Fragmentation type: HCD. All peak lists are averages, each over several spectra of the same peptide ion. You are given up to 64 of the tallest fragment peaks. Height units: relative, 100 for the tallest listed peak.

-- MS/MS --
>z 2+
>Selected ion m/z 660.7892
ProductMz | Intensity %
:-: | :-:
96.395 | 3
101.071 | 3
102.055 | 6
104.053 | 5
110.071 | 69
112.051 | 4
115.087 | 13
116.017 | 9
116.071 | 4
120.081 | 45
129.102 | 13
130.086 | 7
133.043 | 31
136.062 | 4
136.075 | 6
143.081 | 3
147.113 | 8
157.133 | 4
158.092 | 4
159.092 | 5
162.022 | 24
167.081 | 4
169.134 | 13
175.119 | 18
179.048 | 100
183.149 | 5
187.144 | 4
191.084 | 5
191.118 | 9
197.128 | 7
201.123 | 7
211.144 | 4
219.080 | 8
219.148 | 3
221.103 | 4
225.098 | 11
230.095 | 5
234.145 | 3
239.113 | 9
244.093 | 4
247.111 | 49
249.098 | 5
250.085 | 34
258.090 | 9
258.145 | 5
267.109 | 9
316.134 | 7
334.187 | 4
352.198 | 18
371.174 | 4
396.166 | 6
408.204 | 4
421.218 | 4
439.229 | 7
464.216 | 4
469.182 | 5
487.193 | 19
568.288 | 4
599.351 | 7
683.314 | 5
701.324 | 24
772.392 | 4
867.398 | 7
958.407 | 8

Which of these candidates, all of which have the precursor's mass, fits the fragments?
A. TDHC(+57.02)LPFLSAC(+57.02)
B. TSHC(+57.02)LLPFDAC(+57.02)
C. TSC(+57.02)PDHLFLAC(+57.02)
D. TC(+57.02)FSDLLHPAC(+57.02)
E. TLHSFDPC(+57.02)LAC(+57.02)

TLHSFDPC(+57.02)LAC(+57.02) (E). Match counts for b and y ions: 2 for A, 2 for B, 3 for C, 2 for D and 6 for E.

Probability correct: 99%
Marked peaks: 179.048 [y1], 250.085 [y2], 352.198 [b3], 439.229 [b4], 701.324 [b6], 958.407 [b8], 197.128 [b2-H2O], 334.187 [b3-H2O], 421.218 [b4-H2O], 568.288 [b5-H2O], 683.314 [b6-H2O], 187.144 [a2], 225.098 [int. HS], 230.095 [int. PC(+57.02)-CO], 258.090 [int. PC(+57.02)], 371.174 [int. PC(+57.02)L], 487.193 [int. HSFD], 110.071 [imm H], 120.081 [imm F], 133.043 [imm C(cam)]